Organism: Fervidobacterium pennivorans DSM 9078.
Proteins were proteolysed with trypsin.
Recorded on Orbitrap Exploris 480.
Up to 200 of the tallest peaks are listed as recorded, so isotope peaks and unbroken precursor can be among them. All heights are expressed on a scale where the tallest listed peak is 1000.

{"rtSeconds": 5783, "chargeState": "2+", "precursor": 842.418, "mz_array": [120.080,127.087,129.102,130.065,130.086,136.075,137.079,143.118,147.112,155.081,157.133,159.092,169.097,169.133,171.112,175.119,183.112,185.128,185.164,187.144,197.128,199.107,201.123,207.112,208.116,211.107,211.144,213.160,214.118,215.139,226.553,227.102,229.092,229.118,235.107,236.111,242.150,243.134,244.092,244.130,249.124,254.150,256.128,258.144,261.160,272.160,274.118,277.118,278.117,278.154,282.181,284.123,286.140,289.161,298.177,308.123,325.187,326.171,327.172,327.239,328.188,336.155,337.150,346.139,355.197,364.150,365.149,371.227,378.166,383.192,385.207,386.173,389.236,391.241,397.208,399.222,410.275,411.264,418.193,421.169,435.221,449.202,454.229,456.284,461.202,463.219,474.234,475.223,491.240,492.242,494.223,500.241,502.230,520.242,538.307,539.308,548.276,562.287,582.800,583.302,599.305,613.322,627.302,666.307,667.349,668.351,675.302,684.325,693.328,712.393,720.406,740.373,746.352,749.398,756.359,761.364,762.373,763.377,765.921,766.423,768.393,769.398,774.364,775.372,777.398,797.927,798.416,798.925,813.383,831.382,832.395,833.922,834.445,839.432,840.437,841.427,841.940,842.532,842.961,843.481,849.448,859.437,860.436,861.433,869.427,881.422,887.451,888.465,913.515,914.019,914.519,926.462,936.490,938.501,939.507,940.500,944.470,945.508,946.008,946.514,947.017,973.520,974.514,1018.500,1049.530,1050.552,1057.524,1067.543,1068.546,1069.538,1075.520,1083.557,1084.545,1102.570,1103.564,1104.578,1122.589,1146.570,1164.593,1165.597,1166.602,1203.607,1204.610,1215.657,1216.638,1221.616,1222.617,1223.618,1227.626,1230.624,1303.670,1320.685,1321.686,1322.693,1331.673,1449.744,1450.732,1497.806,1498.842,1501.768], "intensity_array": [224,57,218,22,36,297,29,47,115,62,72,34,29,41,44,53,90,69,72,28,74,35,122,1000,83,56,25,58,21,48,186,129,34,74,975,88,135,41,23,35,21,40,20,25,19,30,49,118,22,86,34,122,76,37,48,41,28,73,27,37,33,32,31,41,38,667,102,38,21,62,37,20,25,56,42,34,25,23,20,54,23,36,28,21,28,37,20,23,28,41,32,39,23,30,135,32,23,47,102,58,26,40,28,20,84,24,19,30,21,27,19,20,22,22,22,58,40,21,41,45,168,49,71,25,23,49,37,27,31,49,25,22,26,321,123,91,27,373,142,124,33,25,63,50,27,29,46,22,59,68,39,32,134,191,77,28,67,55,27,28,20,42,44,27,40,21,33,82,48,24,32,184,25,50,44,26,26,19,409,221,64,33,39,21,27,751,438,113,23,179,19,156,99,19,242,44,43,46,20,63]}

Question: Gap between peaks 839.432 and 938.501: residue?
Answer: Difference 99.069, in line with valine (V) (residue mass 99.068).

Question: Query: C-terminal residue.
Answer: Lysine (K).

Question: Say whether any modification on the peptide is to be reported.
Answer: No reportable modification.

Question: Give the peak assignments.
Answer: y_1+ +K (147.11), y_2+ +M (278.15), y_3+ +L (391.24), y_4+ +F (538.31), y_5+ +E (667.35), y_6+ +T (768.39), y_7+ +A (839.43), y_8+ +V (938.50), y_9+ +E (1067.54), y_10+ +P (1164.59), y_10++ (582.80), y_11+ +G (1221.62), y_12+ +V (1320.69), b_2+ +SF (235.11), b_3+ +E (364.15), b_4+ +V (463.22), b_5+ +G (520.24), y_1-H2O+ (129.10), y_1-NH3+ (130.09), y_9-H2O+ (1049.53), y_11-H2O+ (1203.61), y_12-NH3+ (1303.67), b_3-H2O+ (346.14), b_5-H2O+ (502.23), a_2+ (207.11), a_3+ (336.16), a_4+ (435.22), a_5+ (492.24), int. GP-CO (127.09), int. VA-CO (143.12), int. GP (155.08), int. VA (171.11), int. PE-CO (199.11), int. EV-CO (201.12), int. EV-H2O (211.11), int. PE (227.10), int. EV (229.12), int. FE-CO (249.12), int. VGP (254.15), int. FL (261.16), int. VAT (272.16), int. FE (277.12), int. GPE (284.12), int. EVG (286.14), int. PEV (326.17), int. TEF (378.17), int. EVGP (383.19), int. PEVA (397.21), int. ATEF (449.20), int. PEVATE (627.30), imm F (120.08), a_2+ 13C (208.12), b_2+ 13C (236.11), int. PEV 13C (327.17), b_3+ 13C (365.15), y_4+ 13C (539.31), y_10++ 13C (583.30), y_5+ 13C (668.35), y_6+ 13C (769.40), y_7+ 13C (840.44), y_8+ 13C (939.51), y_9+ 13C (1068.55), y_10+ 13C (1165.60), y_10+ 13C2 (1166.60), y_11-H2O+ 13C (1204.61), y_11+ 13C (1222.62), y_11+ 13C2 (1223.62), y_12+ 13C (1321.69), y_12+ 13C2 (1322.69)

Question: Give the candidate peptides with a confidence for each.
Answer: SFEVGPEVATEFLMK
Conf.: confident, 99%

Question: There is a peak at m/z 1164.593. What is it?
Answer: m/z 1164.593 represents y_10+, namely the last 10 residues (PEVATEFLMK), charge 1+.

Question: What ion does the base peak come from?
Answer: It is a_2+ at m/z 207.112: the first 2 residues (SF), charge 1+, minus CO.

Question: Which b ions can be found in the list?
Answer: b2, b3, b4 and b5.